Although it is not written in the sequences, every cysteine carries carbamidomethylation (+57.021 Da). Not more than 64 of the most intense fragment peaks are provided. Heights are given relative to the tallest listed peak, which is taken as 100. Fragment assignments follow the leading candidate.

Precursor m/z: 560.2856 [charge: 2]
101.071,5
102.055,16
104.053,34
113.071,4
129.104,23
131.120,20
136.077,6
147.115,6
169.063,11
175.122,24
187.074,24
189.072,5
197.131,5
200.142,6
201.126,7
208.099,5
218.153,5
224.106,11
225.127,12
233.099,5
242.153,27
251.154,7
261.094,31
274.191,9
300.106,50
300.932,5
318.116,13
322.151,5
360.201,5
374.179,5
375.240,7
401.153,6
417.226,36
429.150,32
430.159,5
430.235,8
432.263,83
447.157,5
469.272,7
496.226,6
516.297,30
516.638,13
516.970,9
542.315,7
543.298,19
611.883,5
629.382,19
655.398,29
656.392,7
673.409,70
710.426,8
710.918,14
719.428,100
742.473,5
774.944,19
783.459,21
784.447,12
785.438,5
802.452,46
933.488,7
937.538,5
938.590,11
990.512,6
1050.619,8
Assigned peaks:
y1 +R: 175.122
y2 +V: 274.191
y3 +T: 375.240
y4 +G: 432.263
y6 +LQ: 673.409
y7 +E: 802.452
y8 +M: 933.488
y9 +G: 990.512
b2 +EG: 187.074
b3 +M: 318.116
b4 +E: 447.157
y5-H2O: 542.315
y5-NH3: 543.298
y6-H2O: 655.398
y7-H2O: 784.447
b2-H2O: 169.063
b3-H2O: 300.106
b4-H2O: 429.150
a1: 102.055
internal GM: 189.072
internal TV: 201.126
internal ME-CO: 233.099
internal LQ: 242.153
internal ME: 261.094
internal MEL: 374.179
imm Q: 101.071
imm M: 104.053
Peptide candidates:
1) EGMELQGTVR: 0.99
PTMs: none; Theoretical neutral mass: 1118.5390 Da; Error: +15.7 ppm; Share of listed intensity explained: 56%; Backbone bonds with an ion: 8 of 9; Protein: RNA helicase transcriptional accessory protein (tex, A0A1D2LP95); Residues: 645-654

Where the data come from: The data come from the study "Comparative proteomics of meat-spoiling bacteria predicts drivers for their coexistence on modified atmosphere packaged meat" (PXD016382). The sample: material: bacterial cells; medium: meat simulation medium; time: exponential growth phase. Peptides were generated by digestion with trypsin. Mass spectrometer Q Exactive HF-X, fragmentation HCD.